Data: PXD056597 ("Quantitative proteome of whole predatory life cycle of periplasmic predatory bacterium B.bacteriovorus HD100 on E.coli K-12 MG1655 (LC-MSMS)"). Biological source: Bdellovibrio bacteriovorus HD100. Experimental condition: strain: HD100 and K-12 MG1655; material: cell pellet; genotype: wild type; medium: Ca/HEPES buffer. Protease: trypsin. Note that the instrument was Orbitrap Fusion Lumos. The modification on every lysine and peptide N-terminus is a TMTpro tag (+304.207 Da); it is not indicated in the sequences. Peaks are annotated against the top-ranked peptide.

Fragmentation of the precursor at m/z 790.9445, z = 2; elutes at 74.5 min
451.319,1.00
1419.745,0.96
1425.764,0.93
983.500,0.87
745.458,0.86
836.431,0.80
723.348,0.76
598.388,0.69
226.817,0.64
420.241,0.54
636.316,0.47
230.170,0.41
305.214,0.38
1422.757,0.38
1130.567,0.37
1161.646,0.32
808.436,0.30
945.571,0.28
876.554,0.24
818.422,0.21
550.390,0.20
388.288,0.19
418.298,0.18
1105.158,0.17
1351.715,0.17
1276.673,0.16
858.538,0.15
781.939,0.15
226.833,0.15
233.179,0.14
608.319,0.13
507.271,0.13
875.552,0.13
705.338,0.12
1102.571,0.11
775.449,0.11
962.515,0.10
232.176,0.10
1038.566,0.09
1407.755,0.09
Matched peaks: 451.319: y1 +K, 598.388: y2 +F, 745.458: y3 +F, 858.538: y4 +I, 945.571: y5 +S, 1161.646: y7 +SE, 420.241: b1 +D, 507.271: b2 +S, 636.316: b3 +E, 723.348: b4 +S, 836.431: b5 +I, 983.500: b6 +F, 1130.567: b7 +F, 705.338: b4-H2O, 818.422: b5-H2O, 608.319: a3, 808.436: a5, 1102.571: a7, 781.939: precursor-H2O++, 305.214: cleaved tag
Putative peptide: DSESIFFK
Confidence in the match: high
Next best: n/a
Elemental formula: C61[13C]14H115N11[15N]4O21 | Precursor error: +0.1 ppm | Explained intensity: 61% | Bonds covered: 7 of 7 | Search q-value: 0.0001 | Order not fixed by the main ion series: none